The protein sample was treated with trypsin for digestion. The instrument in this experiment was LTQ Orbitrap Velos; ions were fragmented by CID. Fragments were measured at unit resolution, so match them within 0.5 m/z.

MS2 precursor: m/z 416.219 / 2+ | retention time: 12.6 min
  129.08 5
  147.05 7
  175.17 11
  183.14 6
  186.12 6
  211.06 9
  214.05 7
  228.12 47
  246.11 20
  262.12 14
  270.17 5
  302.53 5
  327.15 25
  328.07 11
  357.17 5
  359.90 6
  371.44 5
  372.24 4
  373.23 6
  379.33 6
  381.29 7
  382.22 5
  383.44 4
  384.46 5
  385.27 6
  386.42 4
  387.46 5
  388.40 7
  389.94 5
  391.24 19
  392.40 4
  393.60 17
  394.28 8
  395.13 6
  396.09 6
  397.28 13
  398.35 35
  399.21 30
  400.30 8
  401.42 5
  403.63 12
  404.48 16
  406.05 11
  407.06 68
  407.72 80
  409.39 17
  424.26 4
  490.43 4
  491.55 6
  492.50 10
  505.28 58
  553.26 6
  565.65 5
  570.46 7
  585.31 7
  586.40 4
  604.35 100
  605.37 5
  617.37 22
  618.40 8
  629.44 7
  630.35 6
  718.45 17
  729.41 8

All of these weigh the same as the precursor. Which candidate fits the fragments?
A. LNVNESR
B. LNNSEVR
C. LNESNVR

Answer: A
Tally of matched b and y ions: 11 for A, 9 for B and 8 for C.

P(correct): 98%
Annotation:
m/z 175.17: y1
m/z 262.12: y2
m/z 391.24: y3
m/z 505.28: y4
m/z 604.35: y5
m/z 718.45: y6
m/z 228.12: b2
m/z 327.15: b3
m/z 570.46: b5
m/z 373.23: y3-H2O
m/z 211.06: b2-NH3
m/z 424.26: b4-NH3
m/z 553.26: b5-NH3
m/z 407.06: precursor-H2O²⁺
m/z 392.40: y3 13C
m/z 605.37: y5 13C